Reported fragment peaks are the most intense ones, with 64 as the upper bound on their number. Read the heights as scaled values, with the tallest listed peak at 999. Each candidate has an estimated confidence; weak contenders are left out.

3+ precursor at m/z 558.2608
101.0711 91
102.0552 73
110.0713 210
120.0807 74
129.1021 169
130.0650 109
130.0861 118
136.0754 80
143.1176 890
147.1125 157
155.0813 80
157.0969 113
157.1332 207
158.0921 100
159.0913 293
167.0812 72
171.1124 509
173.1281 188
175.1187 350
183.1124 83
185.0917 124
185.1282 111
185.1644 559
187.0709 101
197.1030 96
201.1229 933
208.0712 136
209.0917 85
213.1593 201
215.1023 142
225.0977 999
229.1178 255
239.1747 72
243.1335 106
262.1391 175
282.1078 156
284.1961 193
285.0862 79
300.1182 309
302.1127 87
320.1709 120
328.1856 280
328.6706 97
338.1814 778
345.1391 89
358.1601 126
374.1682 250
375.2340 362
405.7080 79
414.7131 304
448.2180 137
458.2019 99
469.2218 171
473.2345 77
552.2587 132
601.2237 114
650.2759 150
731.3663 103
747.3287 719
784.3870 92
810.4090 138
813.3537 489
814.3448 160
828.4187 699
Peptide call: SHLMTQDIPSDWDK, confident
Modified residues: none
Calculated monoisotopic mass: 1671.7563 Da
Precursor error: +2.6 ppm
Source protein: Protein disulfide-isomerase (pdi, A0A1S0S010)
Taxon: Brugia malayi
Measured neutral mass: 1671.761 Da
Stretches of unproven order: S1-H2, T5-D7, S10-D11
Fragment assignments: {"Imm-Q": 101.07, "Imm-H": 110.07, "y_1-H2O": 129.10, "y_1-NH3": 130.09, "y_1": 147.11, "Imm-W": 159.09, "a_2": 197.10, "b_2": 225.10, "y_2": 262.14, "int. PSD-H2O": 282.11, "int. PSD": 300.12, "b_3-H2O": 320.17, "b_3": 338.18, "int. TQD": 345.14, "y_6²⁺": 374.17, "y_3": 448.22, "b_4": 469.22, "int. PSDWD": 601.22, "y_5": 650.28, "y_6": 747.33, "b_7": 813.35}

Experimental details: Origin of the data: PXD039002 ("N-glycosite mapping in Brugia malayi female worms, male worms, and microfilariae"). The sample under study is from Brugia malayi. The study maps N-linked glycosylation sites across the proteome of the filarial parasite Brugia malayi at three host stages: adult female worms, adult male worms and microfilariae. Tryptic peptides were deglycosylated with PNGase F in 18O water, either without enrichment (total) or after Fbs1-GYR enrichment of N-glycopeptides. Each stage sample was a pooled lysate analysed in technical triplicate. Sample conditions: material: microfilariae; time: microfilariae; treatment: PNGase F deglycosylation in 18O water; extract: total tryptic peptides (no enrichment). The peptides come from proteins digested with trypsin. Note that the data were acquired on Q Exactive with HCD fragmentation.